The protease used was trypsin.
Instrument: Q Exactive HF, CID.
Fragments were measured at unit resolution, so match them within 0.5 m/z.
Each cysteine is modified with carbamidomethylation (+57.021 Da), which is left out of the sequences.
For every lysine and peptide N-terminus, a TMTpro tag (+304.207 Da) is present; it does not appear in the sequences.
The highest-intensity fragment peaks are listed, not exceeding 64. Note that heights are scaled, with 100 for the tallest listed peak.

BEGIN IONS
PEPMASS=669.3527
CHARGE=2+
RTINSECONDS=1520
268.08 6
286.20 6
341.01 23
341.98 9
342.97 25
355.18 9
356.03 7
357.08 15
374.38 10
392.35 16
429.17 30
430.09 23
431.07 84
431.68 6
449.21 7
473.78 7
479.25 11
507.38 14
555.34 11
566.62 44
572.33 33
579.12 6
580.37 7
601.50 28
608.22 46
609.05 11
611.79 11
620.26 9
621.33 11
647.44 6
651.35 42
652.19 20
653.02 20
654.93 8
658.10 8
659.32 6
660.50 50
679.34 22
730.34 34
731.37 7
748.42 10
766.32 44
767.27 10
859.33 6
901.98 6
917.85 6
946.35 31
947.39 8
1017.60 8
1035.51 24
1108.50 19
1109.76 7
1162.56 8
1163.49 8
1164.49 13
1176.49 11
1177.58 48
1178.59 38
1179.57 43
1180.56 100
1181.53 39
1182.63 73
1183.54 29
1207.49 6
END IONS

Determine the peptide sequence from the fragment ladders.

The neutral mass of the precursor (m/z 669.3527, 2+) is 1336.691 Da.

y ions, from the C-terminus, starting at water plus a proton (19.018):
y? 572.33: +553.31 = a gap of unknown composition
y? 730.34: +158.01 = a gap (could be A + S, or G + T, in either order)
y? 859.33: +128.99 = E
y? 946.35: +87.02 = S
Intact peptide (MH+) less the final y ion: 391.35 = S with the terminal +304.21

The b series goes from the N-terminus, and its starting value is a proton (1.007):
b1 392.35: +391.34 = S with the terminal +304.21
b2 479.25: +86.90 = S
b3 608.22: +128.97 = E
b4 679.34: +71.12 = A
b5 766.32: +86.98 = S
b? 1035.51: +269.19 = a gap (could be L/I + R, in either order)
b? 1163.49: +127.98 = Q
From the final b ion to the whole peptide (MH+ minus water): 156.20 = R

The steps fix SSEAS[269.19]QR, where a mass stands for residues that they leave open.

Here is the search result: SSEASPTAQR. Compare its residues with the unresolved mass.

The gap of 269.19 is PTA, calculated 269.138.
Calculated mass 1336.691 Da; observed 1336.691 Da.

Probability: 99%
Identified fragments: 572.33 -> y5, 730.34 -> y7 +AS, 859.33 -> y8 +E, 946.35 -> y9 +S, 473.78 -> y9²⁺, 392.35 -> b1 +S, 479.25 -> b2 +S, 608.22 -> b3 +E, 679.34 -> b4 +A, 766.32 -> b5 +S, 1035.51 -> b8 +PTA, 1163.49 -> b9 +Q, 286.20 -> y2-NH3, 555.34 -> y5-NH3, 748.42 -> b5-H2O, 580.37 -> a3, 651.35 -> a4, 660.50 -> p-H2O²⁺, 609.05 -> b3 13C, 731.37 -> y7 13C, 767.27 -> b5 13C, 947.39 -> y9 13C